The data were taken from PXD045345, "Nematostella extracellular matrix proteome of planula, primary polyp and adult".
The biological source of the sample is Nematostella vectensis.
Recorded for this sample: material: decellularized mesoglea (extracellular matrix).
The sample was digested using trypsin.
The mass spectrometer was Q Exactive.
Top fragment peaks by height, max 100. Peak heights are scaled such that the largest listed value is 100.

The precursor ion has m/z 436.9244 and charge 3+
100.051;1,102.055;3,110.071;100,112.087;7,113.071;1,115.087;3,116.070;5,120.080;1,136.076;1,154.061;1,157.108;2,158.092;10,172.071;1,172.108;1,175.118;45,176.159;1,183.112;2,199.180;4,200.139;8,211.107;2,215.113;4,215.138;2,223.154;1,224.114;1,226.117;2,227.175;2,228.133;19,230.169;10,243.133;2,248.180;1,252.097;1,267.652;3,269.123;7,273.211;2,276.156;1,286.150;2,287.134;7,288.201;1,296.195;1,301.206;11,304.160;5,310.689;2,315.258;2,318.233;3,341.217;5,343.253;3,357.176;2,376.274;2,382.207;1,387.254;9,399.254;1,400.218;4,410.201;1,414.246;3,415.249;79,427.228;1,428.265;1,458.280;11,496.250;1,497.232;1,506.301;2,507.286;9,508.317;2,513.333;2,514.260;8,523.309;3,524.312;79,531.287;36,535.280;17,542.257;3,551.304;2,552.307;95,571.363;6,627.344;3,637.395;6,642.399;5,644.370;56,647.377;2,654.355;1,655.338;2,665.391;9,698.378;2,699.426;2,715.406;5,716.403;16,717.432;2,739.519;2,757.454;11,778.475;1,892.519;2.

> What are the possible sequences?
{"(+229.16)-ANHLLNIER": "near certain, 99%"}

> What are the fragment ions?
102.055: immonium E
110.071: immonium H
112.087: immonium R-NH3
157.108: y1-H2O
158.092: y1-NH3
175.118: y1
199.180: int. LL-CO
200.139: int. LN-CO
215.138: int. IE-CO
227.175: int. LL
228.133: int. LN
230.169: tag ion
243.133: int. IE
267.652: b3-H2O²⁺
273.211: a1
286.150: y2-H2O
287.134: y2-NH3
301.206: b1
304.160: y2
341.217: int. LLN
357.176: int. NIE
387.254: a2
400.218: y3-NH3
415.249: b2
514.260: y4-NH3
524.312: a3
531.287: y4
535.280: b3-NH3
552.307: b3
627.344: y5-NH3
637.395: a4
644.370: y5
647.377: b4-H2O
665.391: b4
757.454: y6
778.475: b5
892.519: b6

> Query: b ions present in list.
b1, b2, b3, b4, b5 and b6.

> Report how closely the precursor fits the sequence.
Expected m/z 436.9244; deviation +0.1 ppm.